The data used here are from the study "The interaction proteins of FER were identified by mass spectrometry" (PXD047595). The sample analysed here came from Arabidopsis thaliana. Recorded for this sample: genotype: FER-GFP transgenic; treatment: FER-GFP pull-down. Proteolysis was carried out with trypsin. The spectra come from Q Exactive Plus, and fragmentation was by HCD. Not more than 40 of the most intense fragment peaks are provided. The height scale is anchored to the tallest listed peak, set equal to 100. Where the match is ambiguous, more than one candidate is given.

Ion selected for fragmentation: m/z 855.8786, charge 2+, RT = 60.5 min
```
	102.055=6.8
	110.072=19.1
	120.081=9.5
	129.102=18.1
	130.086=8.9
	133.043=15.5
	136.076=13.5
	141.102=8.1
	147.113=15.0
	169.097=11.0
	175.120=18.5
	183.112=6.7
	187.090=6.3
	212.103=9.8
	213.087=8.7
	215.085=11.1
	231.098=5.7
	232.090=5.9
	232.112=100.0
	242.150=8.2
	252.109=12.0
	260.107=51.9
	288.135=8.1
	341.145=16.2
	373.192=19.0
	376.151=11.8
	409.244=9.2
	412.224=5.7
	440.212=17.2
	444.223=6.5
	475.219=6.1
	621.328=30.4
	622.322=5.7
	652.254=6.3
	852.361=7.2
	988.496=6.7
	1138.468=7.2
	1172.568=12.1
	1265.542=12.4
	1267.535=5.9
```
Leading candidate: C[Carbamidomethyl]VLAEDC[Carbamidomethyl]NQPDYVK
Conf.: 99%
Lower-ranked matches: none close
Mods: carbamidomethylation on C1 and carbamidomethylation on C7 | Chemical formula: C71H111N19O26S2 | Calculated monoisotopic mass: 1709.7389 Da | Matched intensity: 62% | Bond coverage: 7 of 13 | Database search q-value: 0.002 | Protein: Small ribosomal subunit protein eS12y (RPS12C, Q9SKZ3) | Position in protein: 63-76 | Observed mass: 1709.743 Da | Cleavage: one end was not made by the enzyme
Fragment matches:
m/z 147.113: y1
m/z 409.244: y3
m/z 621.328: y5
m/z 1138.468: y9
m/z 1267.535: y10
m/z 260.107: b2
m/z 373.192: b3
m/z 444.223: b4
m/z 129.102: y1-H2O
m/z 130.086: y1-NH3
m/z 133.043: a1
m/z 232.112: a2
m/z 213.087: int(PD)
m/z 341.145: int(QPD)
m/z 376.151: int(PDY)
m/z 475.219: int(PDYV)
m/z 102.055: E immonium
m/z 136.076: Y immonium